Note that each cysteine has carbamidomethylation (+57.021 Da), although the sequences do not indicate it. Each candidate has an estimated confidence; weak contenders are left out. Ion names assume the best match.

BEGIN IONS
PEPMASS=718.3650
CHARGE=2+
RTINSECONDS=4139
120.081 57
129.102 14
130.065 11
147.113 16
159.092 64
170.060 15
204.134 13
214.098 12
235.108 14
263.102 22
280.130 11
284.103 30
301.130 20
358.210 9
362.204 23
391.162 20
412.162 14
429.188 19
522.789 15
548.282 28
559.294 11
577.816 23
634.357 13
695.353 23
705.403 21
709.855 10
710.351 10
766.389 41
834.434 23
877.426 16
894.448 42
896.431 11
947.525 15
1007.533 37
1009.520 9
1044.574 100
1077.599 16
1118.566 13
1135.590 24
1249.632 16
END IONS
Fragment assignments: 147.11: y1 +K, 204.13: y2 +G, 362.20: y4 +GT, 548.28: y5 +W, 695.35: y6 +F, 766.39: y7 +A, 894.45: y8 +Q, 1007.53: y9 +L, 1135.59: y10 +Q, 1249.63: y11 +N, 301.13: b2 +WN, 429.19: b3 +Q, 129.10: y1-H2O, 877.43: y8-NH3, 1118.57: y10-NH3, 559.29: y10-H2O++, 284.10: b2-NH3, 412.16: b3-NH3, 120.08: immonium F, 159.09: immonium W
Assignment: WNQLQAFWGTGK
Match probability: 90%
Elemental formula: C68H94N18O17
Theoretical neutral mass: 1434.7044 Da
Precursor error: +7.7 ppm
Explained intensity: 58%
Cleavages seen: 10 of 11
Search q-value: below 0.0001
Precursor neutral mass: 1434.715 Da
Order taken from the database: G9-T10
Probably mixed in: FDQPLEASTWLK, charge 2, m/z 717.87; its peaks: 263.10: b2, 391.16: b3, 634.36: y5, 834.43: y7, 947.53: y8, 1044.57: y9

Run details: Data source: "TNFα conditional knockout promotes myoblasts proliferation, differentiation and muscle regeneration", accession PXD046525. Material from Mus musculus was analysed. Nuclear/cytoplasmic protein kit extraction, sonication, acetone precipitation, trypsin digestion, DTT/IAA; nanoLC (EASY-nLC 1200, 25 cm C18, 90 min gradient) on Orbitrap Exploris 480 with FAIMS (-45/-65 V), DDA top-25 HCD. Experimental condition: material: primary myoblasts; genotype: floxed control (Tnf flox); time: 2 days differentiation; extract: nuclear protein fraction. Proteins were proteolysed with trypsin. Instrument used: Orbitrap Exploris 480. Fragmentation used: HCD.